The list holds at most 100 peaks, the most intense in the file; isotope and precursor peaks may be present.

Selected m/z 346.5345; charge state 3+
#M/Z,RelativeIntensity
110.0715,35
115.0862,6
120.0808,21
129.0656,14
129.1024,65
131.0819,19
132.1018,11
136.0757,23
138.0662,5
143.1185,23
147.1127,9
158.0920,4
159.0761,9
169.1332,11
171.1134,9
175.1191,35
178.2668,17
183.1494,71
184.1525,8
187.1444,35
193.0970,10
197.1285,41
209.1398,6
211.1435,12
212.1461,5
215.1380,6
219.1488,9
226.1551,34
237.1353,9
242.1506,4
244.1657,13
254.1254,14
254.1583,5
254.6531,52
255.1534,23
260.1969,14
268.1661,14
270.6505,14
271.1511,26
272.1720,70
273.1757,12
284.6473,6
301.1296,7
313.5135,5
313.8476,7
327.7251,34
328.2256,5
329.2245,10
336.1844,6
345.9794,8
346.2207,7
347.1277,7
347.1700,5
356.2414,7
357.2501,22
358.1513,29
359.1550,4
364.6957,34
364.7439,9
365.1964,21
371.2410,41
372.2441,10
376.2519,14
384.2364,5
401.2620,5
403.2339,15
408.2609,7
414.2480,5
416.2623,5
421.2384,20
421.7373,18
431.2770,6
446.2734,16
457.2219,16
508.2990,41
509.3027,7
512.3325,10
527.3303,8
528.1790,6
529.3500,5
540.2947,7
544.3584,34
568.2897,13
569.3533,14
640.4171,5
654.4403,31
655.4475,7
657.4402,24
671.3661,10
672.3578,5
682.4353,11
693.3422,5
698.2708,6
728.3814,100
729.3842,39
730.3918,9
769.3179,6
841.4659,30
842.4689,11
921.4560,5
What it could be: {"VPIGYHVPR": "99%"}
Modifications: none
Backbone bonds with an ion: 8 of 8
Protein: Coronin-7 (CORO7, P57737)
Taxon: Homo sapiens
Precursor neutral mass: 1036.582 Da
Stretches of unproven order: none
Annotation:
110.0715  H immonium
136.0757  Y immonium
158.0920  y1-17
169.1332  a2
175.1191  y1
197.1285  b2
254.6531  y4^2
255.1534  y4^2 13C
268.1661  internal-PIG
272.1720  y2
273.1757  y2 13C
313.5135  y8^3
336.1844  y5^2
358.1513  internal-GYH
359.1550  internal-GYH 13C
364.6957  y6^2
365.1964  y6^2 13C
371.2410  y3
372.2441  y3 13C
421.2384  y7^2
421.7373  y7^2 13C
457.2219  internal-GYHV
508.2990  y4
509.3027  y4 13C
568.2897  internal-PIGYH
671.3661  y5
728.3814  y6
729.3842  y6 13C
730.3918  y6 13C2
841.4659  y7
842.4689  y7 13C

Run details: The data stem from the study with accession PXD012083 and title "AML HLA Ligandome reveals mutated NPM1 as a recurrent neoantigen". Species: Homo sapiens. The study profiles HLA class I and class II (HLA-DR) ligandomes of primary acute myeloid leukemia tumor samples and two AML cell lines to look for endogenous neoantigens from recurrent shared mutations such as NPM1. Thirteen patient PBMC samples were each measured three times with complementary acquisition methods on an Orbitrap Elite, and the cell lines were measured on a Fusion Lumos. Conditions of this sample: clinical group: acute myeloid leukemia; extract: HLA-bound peptides (immunoprecipitation). The peptides were analyzed without enzymatic digestion. Ions fragmented via HCD.